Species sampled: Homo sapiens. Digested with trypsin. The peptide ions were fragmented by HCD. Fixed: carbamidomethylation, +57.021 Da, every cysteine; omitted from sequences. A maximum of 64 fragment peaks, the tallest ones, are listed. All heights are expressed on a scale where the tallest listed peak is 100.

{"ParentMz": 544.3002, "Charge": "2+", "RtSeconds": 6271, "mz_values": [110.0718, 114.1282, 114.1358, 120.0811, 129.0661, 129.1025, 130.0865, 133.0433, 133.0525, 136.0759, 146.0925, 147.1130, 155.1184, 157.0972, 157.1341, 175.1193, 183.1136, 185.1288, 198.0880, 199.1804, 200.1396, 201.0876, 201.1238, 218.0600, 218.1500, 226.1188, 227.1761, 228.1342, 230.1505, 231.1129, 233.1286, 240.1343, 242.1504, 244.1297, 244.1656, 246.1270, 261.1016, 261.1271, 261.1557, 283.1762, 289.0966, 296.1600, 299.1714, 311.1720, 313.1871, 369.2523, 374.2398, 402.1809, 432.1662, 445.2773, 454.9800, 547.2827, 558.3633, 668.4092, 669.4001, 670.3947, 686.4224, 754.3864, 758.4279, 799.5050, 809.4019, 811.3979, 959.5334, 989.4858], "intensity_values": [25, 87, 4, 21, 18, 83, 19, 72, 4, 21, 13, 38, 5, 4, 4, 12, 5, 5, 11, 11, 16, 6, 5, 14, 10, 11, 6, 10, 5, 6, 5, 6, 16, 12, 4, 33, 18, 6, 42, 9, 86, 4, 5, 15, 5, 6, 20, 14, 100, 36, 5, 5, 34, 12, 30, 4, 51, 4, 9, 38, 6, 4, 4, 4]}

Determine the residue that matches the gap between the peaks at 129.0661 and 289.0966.
The gap comes to 160.0305. The residue that fits is cysteine (C) with carbamidomethylation, residue mass 160.0306.

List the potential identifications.
* AGCIQLALNK | firm

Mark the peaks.
289.10: b3 | 129.10: y1-H2O | 133.04: Imm-C(cam) | 686.42: y6 | 261.16: y2 | 147.11: y1 | 799.51: y7 | 445.28: y4 | 558.36: y5 | 669.40: y6-NH3 | 374.24: y3 | 130.09: y1-NH3 | 261.10: a3 | 129.07: b2 | 402.18: b4 | 244.13: y2-NH3 | 313.19: int QLA | 299.17: int ALN | 959.53: y8

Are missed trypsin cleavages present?
No missed cleavages.

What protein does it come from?
Sacsin (SACS, Q9NZJ4), residues 3327 to 3336.